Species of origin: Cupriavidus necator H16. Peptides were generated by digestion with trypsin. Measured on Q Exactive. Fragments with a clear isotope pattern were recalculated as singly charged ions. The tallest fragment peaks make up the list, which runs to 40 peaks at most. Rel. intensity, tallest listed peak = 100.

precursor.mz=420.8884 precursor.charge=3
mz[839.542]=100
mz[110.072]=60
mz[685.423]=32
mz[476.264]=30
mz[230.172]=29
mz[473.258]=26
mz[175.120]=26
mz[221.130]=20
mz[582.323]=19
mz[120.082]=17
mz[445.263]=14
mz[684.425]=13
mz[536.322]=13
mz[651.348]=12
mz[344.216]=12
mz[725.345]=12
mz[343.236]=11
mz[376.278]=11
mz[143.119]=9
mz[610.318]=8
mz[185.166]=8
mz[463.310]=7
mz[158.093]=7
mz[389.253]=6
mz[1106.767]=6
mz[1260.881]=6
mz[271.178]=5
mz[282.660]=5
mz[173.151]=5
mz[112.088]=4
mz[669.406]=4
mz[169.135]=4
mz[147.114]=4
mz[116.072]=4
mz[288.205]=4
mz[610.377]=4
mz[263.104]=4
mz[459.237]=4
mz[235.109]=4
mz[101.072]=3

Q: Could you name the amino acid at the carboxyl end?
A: R, arginine.

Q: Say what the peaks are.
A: 110.072 = imm H, 112.088 = imm R-NH3, 120.082 = imm F, 158.093 = y1-NH3, 175.120 = y1, 230.172 = cleaved tag, 235.109 = internal DF-CO, 263.104 = internal DF, 271.178 = y2-NH3, 288.205 = y2, 344.216 = b1, 389.253 = y3, 445.263 = a2, 473.258 = b2, 536.322 = y4, 582.323 = a3, 610.318 = b3, 651.348 = y5, 725.345 = b4

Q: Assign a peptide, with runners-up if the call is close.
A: [+229.1629]-NEHDFTLR
Reliability: 99%
Lower-ranked matches: none

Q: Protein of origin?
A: Lytic transglycosylase domain-containing protein (H16_A0250, Q0KF19), residues 465 to 472.

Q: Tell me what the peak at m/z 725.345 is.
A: The ion b4 accounts for m/z 725.345: the first 4 residues (NEHD), charge 1+.

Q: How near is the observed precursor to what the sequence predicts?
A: The expected m/z is 420.8893, making the error -2.2 ppm.

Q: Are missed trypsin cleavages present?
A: No site was missed.